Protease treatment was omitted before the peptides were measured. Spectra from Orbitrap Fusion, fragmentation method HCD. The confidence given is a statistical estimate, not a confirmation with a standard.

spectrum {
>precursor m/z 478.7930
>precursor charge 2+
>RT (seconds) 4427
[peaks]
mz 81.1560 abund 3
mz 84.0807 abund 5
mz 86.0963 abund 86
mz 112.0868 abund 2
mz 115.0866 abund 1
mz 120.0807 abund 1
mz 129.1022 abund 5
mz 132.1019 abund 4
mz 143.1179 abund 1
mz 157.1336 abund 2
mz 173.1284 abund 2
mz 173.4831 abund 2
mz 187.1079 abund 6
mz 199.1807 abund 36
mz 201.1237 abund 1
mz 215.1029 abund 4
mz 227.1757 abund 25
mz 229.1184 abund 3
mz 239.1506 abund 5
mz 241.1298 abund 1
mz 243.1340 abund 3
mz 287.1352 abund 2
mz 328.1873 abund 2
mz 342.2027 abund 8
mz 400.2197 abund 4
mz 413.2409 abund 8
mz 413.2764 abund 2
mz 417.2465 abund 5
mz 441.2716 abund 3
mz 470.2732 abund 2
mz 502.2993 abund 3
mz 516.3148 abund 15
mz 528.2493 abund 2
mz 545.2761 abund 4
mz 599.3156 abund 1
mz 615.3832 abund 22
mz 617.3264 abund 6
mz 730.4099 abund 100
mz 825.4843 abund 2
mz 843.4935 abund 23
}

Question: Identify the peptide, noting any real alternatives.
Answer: ILDVVREL
P(correct): 0.99
Alternatives: n/a

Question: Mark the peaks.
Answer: 86.0963 -> imm L/I, 112.0868 -> imm R-NH3, 132.1019 -> y1, 187.1079 -> internal DV-CO, 199.1807 -> a2, 201.1237 -> internal LD-CO, 215.1029 -> internal DV, 227.1757 -> b2, 229.1184 -> internal LD, 243.1340 -> y2-H2O, 328.1873 -> internal LDV, 342.2027 -> b3, 400.2197 -> y3-NH3, 413.2409 -> b7^2+, 413.2764 -> a4, 417.2465 -> y3, 441.2716 -> b4, 470.2732 -> internal DVVR, 516.3148 -> y4, 615.3832 -> y5, 730.4099 -> y6, 825.4843 -> b7, 843.4935 -> y7

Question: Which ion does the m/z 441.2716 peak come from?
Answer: m/z 441.2716 represents b4, namely the first 4 residues (ILDV), charge 1+.

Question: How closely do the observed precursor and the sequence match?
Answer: The theoretical m/z is 478.7924, which gives an error of +1.3 ppm.